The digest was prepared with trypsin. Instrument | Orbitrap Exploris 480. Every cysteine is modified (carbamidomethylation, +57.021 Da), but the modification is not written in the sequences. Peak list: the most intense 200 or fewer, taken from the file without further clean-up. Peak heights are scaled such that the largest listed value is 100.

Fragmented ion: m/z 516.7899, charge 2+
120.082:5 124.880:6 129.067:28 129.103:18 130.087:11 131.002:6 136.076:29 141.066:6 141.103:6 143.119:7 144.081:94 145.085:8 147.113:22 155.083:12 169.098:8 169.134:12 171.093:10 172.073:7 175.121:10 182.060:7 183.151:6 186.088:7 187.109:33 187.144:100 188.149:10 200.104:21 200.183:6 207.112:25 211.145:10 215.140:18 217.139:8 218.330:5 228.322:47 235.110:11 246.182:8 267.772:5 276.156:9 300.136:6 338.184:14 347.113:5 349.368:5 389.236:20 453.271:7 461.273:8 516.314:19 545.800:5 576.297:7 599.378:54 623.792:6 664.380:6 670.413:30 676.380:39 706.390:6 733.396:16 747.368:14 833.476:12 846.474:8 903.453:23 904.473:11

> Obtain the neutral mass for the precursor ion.
That works out to 1031.565 Da: (m/z − 1.00728) × 2.

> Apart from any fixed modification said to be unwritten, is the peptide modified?
Negative.

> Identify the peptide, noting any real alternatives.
{"GAAYAPLLEK": "almost certain, 99%"}

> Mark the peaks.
{"599.378": "y5", "670.413": "y6", "136.076": "Imm-Y", "129.067": "b2", "147.113": "y1", "200.104": "b3", "389.236": "y3", "129.103": "y1-18", "833.476": "y7", "130.087": "y1-17", "276.156": "y2", "453.271": "internal-PLLE"}

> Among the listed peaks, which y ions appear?
y1, y2, y3, y5, y6 and y7.